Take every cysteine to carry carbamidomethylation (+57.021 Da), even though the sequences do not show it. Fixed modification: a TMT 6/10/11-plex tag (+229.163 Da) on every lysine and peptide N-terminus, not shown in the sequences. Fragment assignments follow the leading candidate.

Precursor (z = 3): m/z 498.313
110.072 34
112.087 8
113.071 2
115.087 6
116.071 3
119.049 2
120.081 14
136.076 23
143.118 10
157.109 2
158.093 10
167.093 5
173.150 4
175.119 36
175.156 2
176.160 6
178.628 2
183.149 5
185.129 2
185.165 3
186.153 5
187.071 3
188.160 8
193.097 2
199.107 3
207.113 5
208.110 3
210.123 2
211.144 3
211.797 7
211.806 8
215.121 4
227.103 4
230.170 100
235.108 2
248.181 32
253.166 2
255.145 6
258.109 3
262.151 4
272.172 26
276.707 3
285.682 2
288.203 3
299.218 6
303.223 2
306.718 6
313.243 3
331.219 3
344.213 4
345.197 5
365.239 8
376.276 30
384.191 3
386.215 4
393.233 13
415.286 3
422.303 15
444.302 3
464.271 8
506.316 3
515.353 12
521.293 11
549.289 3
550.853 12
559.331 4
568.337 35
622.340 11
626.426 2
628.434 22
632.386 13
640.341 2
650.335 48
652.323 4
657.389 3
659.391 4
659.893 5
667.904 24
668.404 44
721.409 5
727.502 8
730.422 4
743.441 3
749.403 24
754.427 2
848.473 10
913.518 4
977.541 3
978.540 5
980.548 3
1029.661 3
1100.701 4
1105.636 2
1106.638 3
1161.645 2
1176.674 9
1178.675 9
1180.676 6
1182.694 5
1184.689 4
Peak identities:
y1: 376.276
y5++: 422.303
y7: 1029.661
y8: 1100.701
y8++: 550.853
b1: 393.233
b2: 464.271
b3: 521.293
b4: 650.335
b5: 749.403
b6: 848.473
b8++: 559.331
y2-NH3: 515.353
y3-NH3: 628.434
y4-NH3: 727.502
a1: 365.239
a4: 622.340
a5: 721.409
internal-AGE: 258.109
imm R-NH3: 112.087
imm Y: 136.076
tag ion: 230.170
Candidate: YAGEVVLRK [99%]
Protein: Large ribosomal subunit protein uL6 (rplF, Q31L21); Position in protein: 164-172; Organism: Synechococcus elongatus; Order taken from the database: L7-R8

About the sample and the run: Source organism: Synechococcus elongatus PCC 7942 = FACHB-805. The sample: strain: PCC 7942. Proteins were proteolysed with trypsin. The peptides were measured on Q Exactive HF.